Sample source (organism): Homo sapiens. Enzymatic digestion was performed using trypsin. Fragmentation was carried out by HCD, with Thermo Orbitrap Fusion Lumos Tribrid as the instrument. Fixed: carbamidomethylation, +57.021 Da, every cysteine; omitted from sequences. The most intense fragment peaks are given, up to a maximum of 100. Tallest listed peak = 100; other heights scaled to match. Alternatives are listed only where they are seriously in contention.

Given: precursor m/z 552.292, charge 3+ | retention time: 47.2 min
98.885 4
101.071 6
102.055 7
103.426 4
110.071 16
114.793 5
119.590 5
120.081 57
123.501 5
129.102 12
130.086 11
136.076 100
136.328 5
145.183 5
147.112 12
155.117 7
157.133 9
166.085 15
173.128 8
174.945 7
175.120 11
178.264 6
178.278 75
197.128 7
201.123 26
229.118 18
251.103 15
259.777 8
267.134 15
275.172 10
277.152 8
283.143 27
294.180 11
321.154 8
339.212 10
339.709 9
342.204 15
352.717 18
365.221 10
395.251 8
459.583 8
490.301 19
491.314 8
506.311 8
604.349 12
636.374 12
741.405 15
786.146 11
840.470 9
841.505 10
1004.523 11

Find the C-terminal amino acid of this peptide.
Residue: lysine (K).

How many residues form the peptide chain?
13 residues in total.

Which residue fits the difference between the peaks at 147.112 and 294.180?
Peak-to-peak difference 147.068; matches phenylalanine (F), residue mass 147.068.

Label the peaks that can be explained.
Imm-H = 110.071; Imm-F = 120.081; y1-H2O = 129.102; y1-NH3 = 130.086; Imm-Y = 136.076; y1 = 147.112; y3^2 = 197.128; internal-DL-CO = 201.123; internal-DL = 229.118; y2-NH3 = 277.152; a2 = 283.143; y2 = 294.180; internal-DLI = 342.204; y4 = 490.301; y5 = 604.349; y6 = 741.405; y7 = 840.470

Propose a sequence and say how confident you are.
YFDLIYVHNPVFK
Confidence: very strong

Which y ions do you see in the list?
y1, y2, y3, y4, y5, y6 and y7.

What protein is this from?
Hepatocyte growth factor receptor (MET, P08581), residues 830 to 842.